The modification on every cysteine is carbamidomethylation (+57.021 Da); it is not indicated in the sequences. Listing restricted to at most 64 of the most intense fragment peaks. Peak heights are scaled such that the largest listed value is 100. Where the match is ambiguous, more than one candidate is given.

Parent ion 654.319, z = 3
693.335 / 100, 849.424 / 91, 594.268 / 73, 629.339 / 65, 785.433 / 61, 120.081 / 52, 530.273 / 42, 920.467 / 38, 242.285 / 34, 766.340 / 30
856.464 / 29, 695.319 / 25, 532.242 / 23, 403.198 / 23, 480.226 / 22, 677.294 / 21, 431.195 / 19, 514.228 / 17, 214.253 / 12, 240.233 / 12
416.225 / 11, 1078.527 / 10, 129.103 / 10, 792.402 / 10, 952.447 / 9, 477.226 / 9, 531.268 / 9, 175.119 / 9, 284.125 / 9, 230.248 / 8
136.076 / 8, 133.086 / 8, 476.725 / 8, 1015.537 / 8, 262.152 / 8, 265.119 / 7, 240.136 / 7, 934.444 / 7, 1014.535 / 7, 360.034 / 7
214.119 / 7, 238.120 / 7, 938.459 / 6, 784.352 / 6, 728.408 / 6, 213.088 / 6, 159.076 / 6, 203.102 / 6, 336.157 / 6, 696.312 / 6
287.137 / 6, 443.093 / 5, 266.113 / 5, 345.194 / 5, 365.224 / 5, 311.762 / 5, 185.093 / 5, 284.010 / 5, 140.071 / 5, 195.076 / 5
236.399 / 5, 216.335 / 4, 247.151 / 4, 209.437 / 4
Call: ETAFTYAVSAAGVVNAM(ox)SR
Probability correct: 99%
Modifications: oxidation on M17
Theoretical neutral mass: 1959.9360 Da
Matched intensity: 73%
Cleavages seen: 10 of 18
Matched peaks:
693.335 / 100 (y(6)), 849.424 / 91 (y(8)), 594.268 / 73 (y(5)), 629.339 / 65 (y(6)-CH4SO), 785.433 / 61 (y(8)-CH4SO), 120.081 / 52 (immonium F), 530.273 / 42 (y(5)-CH4SO), 920.467 / 38 (y(9)), 242.285 / 34 (?), 766.340 / 30 (b(7)-H2O)
856.464 / 29 (y(9)-CH4SO), 695.319 / 25 (?), 532.242 / 23 (b(5)-H2O), 403.198 / 23 (?), 480.226 / 22 (y(4)), 677.294 / 21 (?), 431.195 / 19 (b(4)-H2O), 514.228 / 17 (?), 214.253 / 12 (?), 240.233 / 12 (?)
416.225 / 11 (y(4)-CH4SO), 1078.527 / 10 (y(11)), 129.103 / 10 (?), 792.402 / 10 (y(7)), 952.447 / 9 (b(9)-H2O), 477.226 / 9 (?), 531.268 / 9 (?), 175.119 / 9 (y(1)), 284.125 / 9 (b(3)-H2O), 230.248 / 8 (?)
136.076 / 8 (immonium Y), 133.086 / 8 (?), 476.725 / 8 (?), 1015.537 / 8 (y(11)-CH4SO 13C), 262.152 / 8 (y(2)), 265.119 / 7 (internal TY), 240.136 / 7 (?), 934.444 / 7 (?), 1014.535 / 7 (y(11)-CH4SO), 360.034 / 7 (?)
214.119 / 7 (internal VN), 238.120 / 7 (?), 938.459 / 6 (?), 784.352 / 6 (b(7)), 728.408 / 6 (y(7)-CH4SO), 213.088 / 6 (b(2)-H2O), 159.076 / 6 (internal SA), 203.102 / 6 (a(2)), 336.157 / 6 (internal TYA), 696.312 / 6 (?)
287.137 / 6 (internal SAAG), 443.093 / 5 (?), 266.113 / 5 (?), 345.194 / 5 (?), 365.224 / 5 (?), 311.762 / 5 (?), 185.093 / 5 (?), 284.010 / 5 (?), 140.071 / 5 (?), 195.076 / 5 (?)
236.399 / 5 (?), 216.335 / 4 (?), 247.151 / 4 (?), 209.437 / 4 (?)

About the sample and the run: Sample from Homo sapiens. Protease: trypsin. The spectra were recorded with HCD fragmentation.